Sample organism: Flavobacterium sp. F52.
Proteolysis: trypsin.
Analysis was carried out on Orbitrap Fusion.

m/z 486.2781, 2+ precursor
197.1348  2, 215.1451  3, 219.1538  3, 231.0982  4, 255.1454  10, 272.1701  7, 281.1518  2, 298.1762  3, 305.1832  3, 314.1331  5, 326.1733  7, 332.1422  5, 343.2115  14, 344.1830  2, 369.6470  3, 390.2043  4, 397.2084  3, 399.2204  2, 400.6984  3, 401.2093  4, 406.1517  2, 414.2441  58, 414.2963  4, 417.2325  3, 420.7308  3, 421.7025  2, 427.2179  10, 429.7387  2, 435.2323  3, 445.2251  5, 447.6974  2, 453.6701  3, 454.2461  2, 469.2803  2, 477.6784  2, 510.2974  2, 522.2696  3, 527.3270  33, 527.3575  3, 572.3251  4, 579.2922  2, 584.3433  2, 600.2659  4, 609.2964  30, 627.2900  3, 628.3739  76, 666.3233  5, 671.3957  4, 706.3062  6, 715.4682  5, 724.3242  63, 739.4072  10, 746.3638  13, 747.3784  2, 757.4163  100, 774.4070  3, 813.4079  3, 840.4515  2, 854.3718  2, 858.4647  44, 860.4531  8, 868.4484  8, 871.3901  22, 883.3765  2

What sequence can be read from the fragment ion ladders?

The precursor ion at m/z 486.2781 carries charge 2+, so its neutral mass is 970.542 Da.

y ions in order from the C-terminus, measured from water plus a proton (19.018):
y2 272.1701: +253.1523 = a gap that may be P + R (this step gives no order)
y4 414.2441: +142.0740 = maybe A + A
y5 527.3270: +113.0829 = L/I
y6 628.3739: +101.0469 = T
y7 757.4163: +129.0424 = E
y8 858.4647: +101.0484 = T
MH+ - last y ion: 113.08 = L/I

b series (read from the N-terminus; start 1.007, a proton):
b ion 344.1830: +343.1757 = a gap (residues unknown)
b ion 445.2251: +101.0421 = T

What the steps support is LTETL{142.0740}{253.1523}; they leave the rest open. L stands for leucine or isoleucine, which have the same mass.

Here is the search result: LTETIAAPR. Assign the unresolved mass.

AA weighs 142.074, for the gap of 142.0740.
PR weighs 253.154, for the gap of 253.1523.
Its calculated mass is 970.545 Da, and the precursor gives 970.542.

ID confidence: secure, 99%
Fragment matches:
mz,ion
757.4163,y7
628.3739,y6
414.2441,y4
858.4647,y8
527.3270,y5
427.2179,b4-H2O
739.4072,y7-H2O
255.1454,y2-NH3
272.1701,y2
326.1733,b3-H2O
332.1422,internal TET
314.1331,internal TET-H2O
445.2251,b4
231.0982,internal TE
420.7308,y8-H2O++
417.2325,a4
429.7387,y8++
510.2974,y5-NH3
344.1830,b3
840.4515,y8-H2O
Likely interfering peptide: VFDSSYPR/2 at m/z 485.73, with y3 435.2323, y5 609.2964, y6 724.3242, y7 871.3901